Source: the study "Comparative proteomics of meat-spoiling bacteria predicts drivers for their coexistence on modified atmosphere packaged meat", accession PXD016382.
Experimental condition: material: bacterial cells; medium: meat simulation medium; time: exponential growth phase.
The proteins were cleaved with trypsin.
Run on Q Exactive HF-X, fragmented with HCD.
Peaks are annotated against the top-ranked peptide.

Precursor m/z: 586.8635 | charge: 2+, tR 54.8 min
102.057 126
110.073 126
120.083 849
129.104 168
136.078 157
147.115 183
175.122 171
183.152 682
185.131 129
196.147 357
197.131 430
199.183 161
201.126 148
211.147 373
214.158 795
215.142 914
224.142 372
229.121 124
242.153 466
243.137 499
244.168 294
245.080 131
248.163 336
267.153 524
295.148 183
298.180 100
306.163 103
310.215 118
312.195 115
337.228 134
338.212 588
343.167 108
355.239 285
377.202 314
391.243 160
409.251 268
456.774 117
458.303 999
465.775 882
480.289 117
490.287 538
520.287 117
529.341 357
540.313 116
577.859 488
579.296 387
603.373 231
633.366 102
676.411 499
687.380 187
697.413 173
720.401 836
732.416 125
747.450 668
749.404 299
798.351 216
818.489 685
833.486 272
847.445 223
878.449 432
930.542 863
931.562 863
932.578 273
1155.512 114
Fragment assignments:
ion	m/z
y1 +K	147.115
y2 +T	248.163
y4 +PI	458.303
y5 +A	529.341
y6 +F	676.411
y7 +A	747.450
y8 +A	818.489
b2 +QL	242.153
b3 +L	355.239
y1-H2O	129.104
b2-H2O	224.142
b3-H2O	337.228
b3-NH3	338.212
b4-NH3	409.251
b5-NH3	480.289
b7-H2O	697.413
a2	214.158
precursor-H2O^2	577.859
internal PI-CO	183.152
internal LA	185.131
internal IT-H2O	197.131
internal PI	211.147
internal IT	215.142
internal PIT	312.195
immonium F	120.083
Leading candidate: QLLAAFAPITK
Confidence in the match: confident
Mods: none; Elemental formula: C56H93N13O14; Calculated monoisotopic mass: 1171.6965 Da; Intensity explained: 50%; Measured neutral mass: 1171.712 Da
Another precursor seems to contribute: APAHEEYIDEILAMR (3+), giving y1 175.122, y2 306.163, y3 377.202, y4 490.287, y5 603.373, y6 732.416, b7 798.351, y7 847.445, b10 1155.512